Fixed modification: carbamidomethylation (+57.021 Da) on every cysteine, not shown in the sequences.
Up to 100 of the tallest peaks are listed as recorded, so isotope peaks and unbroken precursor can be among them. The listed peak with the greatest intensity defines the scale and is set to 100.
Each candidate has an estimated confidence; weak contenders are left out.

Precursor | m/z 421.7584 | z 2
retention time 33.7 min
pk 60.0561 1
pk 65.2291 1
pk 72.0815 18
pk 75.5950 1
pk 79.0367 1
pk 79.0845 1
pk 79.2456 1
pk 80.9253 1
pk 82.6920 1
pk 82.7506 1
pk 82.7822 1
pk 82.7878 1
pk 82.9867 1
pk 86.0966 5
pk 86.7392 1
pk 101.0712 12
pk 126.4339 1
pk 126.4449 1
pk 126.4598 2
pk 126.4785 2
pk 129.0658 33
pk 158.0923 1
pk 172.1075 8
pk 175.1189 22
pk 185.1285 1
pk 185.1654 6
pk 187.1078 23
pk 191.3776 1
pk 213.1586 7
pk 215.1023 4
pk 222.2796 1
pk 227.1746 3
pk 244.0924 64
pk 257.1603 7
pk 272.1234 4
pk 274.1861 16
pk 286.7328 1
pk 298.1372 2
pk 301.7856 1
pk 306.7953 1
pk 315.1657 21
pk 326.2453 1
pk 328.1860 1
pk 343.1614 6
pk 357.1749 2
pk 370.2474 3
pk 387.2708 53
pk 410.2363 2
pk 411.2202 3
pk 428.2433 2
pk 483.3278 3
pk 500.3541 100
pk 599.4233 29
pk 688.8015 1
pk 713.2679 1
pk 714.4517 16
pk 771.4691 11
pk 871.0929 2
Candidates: {"AGDVLLVR": "confident"}
Modified residues: none | Molecular formula: C37H67N11O11 | Monoisotopic mass: 841.5022 Da | Precursor error: +0.1 ppm | Backbone bonds with an ion: 7 of 7 | Protein match: Cyclase (SMACR_03917, A0A8S9A343) | Position in protein: 213-220 | Species: Sordaria macrospora | Neutral mass: 841.502 Da | Residues the ladder does not order: none
Ion assignments:
y1: 175.1189
y2: 274.1861
y3: 387.2708
y4: 500.3541
y5: 599.4233
y6: 714.4517
y7: 771.4691
b2: 129.0658
b3: 244.0924
b4: 343.1614
y1-17: 158.0923
y2-17: 257.1603
y3-17: 370.2474
y4-17: 483.3278
a2: 101.0712
a4: 315.1657
internal VL-28: 185.1654
internal DV-28: 187.1078
internal VL: 213.1586
internal DV: 215.1023
internal LL: 227.1746
internal GDV: 272.1234
internal VLL: 326.2453
internal DVL: 328.1860
imm. V: 72.0815
imm. L/I: 86.0966

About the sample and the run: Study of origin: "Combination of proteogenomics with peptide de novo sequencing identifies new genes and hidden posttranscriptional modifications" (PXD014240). Organism(s): Sordaria macrospora. The digesting enzyme was trypsin.